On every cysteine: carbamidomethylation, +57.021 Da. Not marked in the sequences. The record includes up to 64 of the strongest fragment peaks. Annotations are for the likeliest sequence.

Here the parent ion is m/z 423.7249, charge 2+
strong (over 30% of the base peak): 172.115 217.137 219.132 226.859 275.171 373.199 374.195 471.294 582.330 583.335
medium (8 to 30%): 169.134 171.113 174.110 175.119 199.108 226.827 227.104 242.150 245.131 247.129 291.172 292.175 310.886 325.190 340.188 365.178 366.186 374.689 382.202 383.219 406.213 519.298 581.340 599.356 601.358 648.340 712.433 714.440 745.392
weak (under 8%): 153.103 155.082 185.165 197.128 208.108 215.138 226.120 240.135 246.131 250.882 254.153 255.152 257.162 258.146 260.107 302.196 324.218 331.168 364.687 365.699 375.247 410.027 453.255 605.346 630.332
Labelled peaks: 171.113 is a2, 199.108 is b2, 257.162 is y2-H2O, 258.146 is y2-NH3, 275.171 is y2, 364.687 is y6-NH3++, 373.199 is y6++, 406.213 is y3, 519.298 is y4, 630.332 is y5-H2O, 648.340 is y5, 745.392 is y6
Proposed sequence: TPELMQK
Chance of being right: 0.99
Elemental formula: C36H63N9O12S | Monoisotopic mass: 845.4317 Da | Mass error: +4.2 ppm | Matched intensity: 19% | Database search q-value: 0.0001 | Protein: Fumarate reductase flavoprotein subunit (frdA, P00363) | Protein positions: 469-475 | Taxon: Escherichia coli

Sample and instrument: Sample from Escherichia coli. Sample details: material: cells. Proteolytic enzyme: trypsin. Fragmentation used: HCD.